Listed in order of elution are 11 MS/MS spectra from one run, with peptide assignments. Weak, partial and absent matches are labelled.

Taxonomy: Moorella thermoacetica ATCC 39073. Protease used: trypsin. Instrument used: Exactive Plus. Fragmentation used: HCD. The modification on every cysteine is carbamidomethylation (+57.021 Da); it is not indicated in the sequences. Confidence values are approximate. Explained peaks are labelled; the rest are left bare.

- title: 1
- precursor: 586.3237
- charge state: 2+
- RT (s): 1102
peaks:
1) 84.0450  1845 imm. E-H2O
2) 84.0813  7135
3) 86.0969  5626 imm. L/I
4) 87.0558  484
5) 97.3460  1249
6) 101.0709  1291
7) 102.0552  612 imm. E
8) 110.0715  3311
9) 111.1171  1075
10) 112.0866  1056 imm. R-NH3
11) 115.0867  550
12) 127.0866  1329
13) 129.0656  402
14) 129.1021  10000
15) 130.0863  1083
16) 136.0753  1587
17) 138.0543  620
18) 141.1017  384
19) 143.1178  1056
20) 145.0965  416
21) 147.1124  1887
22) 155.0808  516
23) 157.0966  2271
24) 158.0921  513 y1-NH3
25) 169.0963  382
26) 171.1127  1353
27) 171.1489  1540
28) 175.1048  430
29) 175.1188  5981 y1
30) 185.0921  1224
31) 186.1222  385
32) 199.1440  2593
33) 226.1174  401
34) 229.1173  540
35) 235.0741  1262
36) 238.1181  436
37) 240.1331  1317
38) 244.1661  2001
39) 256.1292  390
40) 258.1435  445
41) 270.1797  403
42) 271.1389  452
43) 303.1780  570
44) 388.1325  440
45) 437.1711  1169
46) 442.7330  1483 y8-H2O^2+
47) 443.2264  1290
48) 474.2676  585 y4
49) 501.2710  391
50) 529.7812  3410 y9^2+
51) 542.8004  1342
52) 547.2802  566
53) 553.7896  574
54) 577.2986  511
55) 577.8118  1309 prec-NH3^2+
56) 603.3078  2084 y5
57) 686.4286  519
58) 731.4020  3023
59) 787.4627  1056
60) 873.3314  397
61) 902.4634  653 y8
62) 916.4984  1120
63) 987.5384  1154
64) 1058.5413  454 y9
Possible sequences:
- IREAVEEVAR 45%

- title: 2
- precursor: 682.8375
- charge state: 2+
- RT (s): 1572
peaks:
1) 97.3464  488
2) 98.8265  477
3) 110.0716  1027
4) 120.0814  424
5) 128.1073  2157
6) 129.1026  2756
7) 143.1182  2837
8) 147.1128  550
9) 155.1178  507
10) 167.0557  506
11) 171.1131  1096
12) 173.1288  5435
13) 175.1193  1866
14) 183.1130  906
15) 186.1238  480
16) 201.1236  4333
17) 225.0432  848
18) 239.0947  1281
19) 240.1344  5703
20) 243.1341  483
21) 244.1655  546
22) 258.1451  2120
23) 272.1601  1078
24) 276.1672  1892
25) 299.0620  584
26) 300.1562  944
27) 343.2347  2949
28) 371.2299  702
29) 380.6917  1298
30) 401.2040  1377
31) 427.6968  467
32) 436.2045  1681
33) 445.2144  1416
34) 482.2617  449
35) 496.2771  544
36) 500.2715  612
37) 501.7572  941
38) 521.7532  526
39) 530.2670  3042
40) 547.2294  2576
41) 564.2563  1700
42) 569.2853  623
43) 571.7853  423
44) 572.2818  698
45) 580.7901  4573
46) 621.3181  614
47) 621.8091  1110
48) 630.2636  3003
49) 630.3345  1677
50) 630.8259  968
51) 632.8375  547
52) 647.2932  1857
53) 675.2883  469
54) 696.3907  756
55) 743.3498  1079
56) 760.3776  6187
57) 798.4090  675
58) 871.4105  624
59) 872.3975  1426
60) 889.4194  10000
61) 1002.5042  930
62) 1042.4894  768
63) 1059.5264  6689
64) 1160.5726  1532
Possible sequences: unassigned

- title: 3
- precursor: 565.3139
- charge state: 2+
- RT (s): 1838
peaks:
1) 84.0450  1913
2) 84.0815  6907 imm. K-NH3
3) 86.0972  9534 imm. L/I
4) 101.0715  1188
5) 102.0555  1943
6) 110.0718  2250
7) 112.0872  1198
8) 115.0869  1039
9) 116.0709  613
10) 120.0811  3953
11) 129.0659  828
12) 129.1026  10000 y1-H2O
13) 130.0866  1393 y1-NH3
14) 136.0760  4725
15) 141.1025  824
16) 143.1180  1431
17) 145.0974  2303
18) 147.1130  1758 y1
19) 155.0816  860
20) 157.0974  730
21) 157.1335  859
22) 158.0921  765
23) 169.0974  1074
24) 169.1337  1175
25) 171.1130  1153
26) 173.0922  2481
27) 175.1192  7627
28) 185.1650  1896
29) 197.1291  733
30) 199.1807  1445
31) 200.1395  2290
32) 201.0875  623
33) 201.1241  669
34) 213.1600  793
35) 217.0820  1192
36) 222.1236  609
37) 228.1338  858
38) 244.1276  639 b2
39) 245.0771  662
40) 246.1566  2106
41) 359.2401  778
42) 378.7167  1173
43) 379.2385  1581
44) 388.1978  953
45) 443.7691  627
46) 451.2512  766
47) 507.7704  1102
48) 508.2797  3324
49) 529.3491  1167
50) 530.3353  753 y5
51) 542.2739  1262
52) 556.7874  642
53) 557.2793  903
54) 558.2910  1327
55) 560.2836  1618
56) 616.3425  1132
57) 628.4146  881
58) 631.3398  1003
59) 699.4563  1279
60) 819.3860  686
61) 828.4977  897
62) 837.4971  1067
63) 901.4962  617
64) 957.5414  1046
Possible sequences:
- DKVADALVNGK 25%
- QVERAGEIAR with an M+1 precursor 15%

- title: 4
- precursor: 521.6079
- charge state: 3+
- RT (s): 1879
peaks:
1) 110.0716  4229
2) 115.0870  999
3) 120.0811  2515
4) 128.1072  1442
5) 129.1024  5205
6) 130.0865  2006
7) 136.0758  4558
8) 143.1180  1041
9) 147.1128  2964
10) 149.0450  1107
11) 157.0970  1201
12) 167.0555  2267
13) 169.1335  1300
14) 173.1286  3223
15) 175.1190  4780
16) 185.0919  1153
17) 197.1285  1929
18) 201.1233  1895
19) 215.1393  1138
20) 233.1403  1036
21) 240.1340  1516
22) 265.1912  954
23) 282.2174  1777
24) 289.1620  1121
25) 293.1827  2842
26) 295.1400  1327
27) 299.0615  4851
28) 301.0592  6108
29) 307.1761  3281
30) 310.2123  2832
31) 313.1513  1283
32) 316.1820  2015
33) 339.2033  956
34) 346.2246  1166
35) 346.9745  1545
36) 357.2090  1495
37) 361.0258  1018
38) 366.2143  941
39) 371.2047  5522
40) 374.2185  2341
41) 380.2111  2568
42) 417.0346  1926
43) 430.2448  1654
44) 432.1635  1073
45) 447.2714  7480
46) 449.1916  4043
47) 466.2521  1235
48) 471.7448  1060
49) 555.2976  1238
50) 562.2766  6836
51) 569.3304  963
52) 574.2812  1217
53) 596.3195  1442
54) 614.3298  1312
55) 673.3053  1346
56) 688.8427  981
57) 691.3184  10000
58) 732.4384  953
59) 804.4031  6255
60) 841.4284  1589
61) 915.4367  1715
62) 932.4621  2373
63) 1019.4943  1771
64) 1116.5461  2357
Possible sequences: none found

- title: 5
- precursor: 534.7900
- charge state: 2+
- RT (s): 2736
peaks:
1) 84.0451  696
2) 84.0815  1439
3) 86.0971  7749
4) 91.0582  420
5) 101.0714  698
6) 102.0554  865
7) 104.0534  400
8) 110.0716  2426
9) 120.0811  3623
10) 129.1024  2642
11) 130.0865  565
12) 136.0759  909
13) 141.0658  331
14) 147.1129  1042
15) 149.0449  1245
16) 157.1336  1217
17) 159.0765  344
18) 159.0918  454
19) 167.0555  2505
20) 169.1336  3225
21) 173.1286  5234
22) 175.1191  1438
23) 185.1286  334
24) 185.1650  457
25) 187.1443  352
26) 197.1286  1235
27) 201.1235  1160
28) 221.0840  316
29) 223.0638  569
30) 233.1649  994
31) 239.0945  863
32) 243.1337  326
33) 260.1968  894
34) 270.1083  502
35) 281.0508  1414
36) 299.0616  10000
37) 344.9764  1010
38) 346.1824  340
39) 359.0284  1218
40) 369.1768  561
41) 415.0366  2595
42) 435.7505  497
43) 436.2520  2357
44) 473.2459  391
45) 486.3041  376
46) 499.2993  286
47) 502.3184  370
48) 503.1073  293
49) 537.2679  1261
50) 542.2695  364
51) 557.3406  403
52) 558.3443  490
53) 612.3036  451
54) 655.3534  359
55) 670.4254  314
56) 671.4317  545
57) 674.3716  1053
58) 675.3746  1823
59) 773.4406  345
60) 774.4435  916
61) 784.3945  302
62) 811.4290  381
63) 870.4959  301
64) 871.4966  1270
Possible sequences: unknown

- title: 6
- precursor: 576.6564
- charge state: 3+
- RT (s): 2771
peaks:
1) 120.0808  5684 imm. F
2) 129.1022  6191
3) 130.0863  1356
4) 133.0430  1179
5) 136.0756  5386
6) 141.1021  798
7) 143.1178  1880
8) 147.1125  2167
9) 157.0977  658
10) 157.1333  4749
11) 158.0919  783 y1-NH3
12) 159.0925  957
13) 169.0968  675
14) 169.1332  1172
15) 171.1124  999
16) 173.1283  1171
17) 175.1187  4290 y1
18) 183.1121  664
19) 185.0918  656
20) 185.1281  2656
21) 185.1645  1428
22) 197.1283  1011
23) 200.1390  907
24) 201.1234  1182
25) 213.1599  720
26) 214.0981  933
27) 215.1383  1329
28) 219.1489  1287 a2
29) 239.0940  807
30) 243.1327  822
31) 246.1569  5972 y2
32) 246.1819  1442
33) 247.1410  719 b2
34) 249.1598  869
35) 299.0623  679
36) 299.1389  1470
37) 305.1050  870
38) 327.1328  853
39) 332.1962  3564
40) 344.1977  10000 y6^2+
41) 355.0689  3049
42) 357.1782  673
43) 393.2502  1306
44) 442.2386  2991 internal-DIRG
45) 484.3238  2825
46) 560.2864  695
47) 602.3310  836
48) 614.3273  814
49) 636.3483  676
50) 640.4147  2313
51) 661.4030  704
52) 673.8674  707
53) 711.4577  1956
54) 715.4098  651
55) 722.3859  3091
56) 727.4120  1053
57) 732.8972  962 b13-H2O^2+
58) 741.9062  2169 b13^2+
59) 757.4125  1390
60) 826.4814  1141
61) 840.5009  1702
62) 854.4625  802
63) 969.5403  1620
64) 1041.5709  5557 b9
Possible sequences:
- VFLLARPEDIRGDAR 50%

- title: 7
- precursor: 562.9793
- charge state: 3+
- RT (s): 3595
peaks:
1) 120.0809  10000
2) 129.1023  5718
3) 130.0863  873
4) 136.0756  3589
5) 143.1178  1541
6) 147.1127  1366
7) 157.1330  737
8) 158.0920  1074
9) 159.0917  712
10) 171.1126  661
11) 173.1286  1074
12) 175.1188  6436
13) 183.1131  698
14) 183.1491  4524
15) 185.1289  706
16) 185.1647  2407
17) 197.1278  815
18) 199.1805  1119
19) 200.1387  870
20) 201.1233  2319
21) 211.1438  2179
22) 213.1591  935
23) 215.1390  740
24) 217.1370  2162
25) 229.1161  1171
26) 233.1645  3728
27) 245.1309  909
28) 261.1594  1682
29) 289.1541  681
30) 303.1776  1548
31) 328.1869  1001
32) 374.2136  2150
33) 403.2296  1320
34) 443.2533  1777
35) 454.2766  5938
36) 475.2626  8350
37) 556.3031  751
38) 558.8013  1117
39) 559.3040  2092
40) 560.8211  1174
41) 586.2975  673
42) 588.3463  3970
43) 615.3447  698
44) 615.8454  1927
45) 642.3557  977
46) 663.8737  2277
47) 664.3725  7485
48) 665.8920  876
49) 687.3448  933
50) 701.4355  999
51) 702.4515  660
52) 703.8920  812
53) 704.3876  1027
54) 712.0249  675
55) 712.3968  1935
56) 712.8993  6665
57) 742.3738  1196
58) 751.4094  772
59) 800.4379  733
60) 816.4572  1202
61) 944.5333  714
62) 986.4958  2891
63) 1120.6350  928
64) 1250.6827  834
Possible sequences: no reliable match

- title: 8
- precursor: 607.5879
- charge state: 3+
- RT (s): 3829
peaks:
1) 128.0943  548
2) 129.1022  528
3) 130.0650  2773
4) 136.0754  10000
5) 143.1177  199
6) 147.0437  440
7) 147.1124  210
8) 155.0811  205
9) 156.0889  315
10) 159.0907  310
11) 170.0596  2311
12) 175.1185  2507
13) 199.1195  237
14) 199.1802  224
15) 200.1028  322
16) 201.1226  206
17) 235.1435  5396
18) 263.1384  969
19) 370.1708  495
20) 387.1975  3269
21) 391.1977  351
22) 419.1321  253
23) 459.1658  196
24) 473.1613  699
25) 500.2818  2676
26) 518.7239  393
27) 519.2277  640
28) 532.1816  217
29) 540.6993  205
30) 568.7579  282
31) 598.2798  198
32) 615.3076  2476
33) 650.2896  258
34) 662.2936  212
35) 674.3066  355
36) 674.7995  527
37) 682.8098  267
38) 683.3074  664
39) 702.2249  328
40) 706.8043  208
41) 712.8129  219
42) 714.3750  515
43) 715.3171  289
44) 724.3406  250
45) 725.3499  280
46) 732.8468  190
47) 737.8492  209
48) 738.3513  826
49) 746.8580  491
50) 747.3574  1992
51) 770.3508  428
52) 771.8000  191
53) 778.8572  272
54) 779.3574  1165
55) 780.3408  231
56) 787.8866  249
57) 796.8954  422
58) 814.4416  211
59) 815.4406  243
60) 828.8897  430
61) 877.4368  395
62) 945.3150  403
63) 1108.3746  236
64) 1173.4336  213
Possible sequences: unassigned

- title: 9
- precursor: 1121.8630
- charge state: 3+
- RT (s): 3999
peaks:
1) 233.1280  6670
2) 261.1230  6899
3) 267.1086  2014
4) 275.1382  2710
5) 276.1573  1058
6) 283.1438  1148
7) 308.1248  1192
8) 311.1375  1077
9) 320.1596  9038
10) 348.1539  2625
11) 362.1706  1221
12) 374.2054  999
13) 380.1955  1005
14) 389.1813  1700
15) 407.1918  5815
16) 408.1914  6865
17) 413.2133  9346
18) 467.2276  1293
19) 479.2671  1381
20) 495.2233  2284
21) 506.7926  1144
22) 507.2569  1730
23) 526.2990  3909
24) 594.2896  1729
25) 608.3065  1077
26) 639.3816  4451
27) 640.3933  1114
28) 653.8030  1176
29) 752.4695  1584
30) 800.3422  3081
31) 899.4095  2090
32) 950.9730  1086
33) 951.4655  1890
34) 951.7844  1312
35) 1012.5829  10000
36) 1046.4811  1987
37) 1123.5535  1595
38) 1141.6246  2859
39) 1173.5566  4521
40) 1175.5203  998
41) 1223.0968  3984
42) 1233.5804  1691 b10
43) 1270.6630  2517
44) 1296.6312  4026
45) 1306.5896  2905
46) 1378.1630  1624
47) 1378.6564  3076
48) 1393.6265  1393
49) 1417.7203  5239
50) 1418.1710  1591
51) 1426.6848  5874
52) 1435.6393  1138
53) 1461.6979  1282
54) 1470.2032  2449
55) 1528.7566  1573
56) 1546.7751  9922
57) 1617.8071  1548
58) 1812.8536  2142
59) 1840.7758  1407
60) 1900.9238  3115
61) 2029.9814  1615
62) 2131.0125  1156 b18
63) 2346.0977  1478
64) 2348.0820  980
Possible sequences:
- FGLDFFPVYFELCPADVLYAFGAYGMPTR 35%

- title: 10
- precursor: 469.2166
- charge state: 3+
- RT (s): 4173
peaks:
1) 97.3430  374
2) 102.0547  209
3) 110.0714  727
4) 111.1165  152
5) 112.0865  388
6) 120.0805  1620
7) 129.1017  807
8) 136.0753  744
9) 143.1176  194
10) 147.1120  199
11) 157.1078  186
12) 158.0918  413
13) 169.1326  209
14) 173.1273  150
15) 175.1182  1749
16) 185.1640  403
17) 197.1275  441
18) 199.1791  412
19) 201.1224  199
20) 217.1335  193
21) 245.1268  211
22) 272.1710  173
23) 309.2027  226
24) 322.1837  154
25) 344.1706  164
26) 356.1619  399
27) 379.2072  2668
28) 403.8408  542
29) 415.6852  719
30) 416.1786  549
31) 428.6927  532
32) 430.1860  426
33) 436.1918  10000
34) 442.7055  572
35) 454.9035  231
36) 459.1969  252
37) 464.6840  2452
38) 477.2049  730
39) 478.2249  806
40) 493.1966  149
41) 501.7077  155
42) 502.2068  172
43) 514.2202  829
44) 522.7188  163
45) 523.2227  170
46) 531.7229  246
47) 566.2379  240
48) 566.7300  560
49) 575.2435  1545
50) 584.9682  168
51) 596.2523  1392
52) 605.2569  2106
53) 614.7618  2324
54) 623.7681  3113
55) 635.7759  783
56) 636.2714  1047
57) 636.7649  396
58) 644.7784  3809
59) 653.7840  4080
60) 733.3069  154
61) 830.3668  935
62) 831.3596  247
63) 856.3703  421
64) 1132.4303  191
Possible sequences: no reliable match

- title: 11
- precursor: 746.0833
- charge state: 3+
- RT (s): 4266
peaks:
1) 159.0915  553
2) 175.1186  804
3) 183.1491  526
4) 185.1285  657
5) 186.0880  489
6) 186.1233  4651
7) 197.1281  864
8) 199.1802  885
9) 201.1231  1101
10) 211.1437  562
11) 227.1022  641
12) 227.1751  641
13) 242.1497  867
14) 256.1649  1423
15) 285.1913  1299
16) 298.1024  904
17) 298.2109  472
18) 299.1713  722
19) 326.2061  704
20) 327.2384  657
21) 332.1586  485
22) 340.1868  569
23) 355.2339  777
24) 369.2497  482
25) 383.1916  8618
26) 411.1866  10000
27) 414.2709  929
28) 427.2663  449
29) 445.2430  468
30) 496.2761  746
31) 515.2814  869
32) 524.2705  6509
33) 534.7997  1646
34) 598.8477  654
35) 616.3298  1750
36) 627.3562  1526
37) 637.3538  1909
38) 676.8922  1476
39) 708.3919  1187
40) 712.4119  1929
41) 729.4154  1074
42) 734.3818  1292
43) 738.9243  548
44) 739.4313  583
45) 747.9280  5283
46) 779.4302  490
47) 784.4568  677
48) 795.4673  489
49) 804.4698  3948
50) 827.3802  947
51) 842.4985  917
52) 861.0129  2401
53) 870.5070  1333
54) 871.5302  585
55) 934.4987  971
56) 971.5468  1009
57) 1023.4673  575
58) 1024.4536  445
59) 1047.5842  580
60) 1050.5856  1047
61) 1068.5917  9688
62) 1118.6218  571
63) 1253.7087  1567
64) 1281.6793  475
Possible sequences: not identified